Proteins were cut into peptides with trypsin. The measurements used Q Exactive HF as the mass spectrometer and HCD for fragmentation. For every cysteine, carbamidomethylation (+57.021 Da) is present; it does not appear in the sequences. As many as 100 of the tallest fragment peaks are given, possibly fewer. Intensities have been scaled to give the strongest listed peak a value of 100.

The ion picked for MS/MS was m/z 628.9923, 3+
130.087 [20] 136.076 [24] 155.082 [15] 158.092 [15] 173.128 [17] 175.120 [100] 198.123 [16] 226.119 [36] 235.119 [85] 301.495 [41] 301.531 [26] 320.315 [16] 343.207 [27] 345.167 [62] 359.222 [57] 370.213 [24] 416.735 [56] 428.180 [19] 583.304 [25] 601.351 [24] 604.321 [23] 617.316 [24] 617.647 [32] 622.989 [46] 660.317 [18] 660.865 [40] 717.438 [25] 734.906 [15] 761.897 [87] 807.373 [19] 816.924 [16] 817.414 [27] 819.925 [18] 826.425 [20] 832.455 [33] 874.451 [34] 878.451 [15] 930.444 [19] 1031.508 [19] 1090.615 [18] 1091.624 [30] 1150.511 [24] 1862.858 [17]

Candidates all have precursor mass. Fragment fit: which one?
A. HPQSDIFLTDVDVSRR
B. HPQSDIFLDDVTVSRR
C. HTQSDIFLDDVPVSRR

HPQSDIFLDDVTVSRR, candidate B.

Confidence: almost certain
Ion assignments:
158.092	y1-NH3+
175.120	y1+
198.123	PQ-CO internal
226.119	PQ internal
235.119	b2+
343.207	VSR internal
345.167	b3-H2O+
359.222	y6++
416.735	y7++
428.180	PQSD internal
583.304	y15+++
604.321	y10++
622.989	prec-H2O+++
660.317	b6-H2O+
660.865	y11++
717.438	y6+
761.897	y13++
807.373	b7-H2O+
816.924	y14-H2O++
817.414	y14-NH3++
832.455	y7+
874.451	y15++
1150.511	b10-H2O+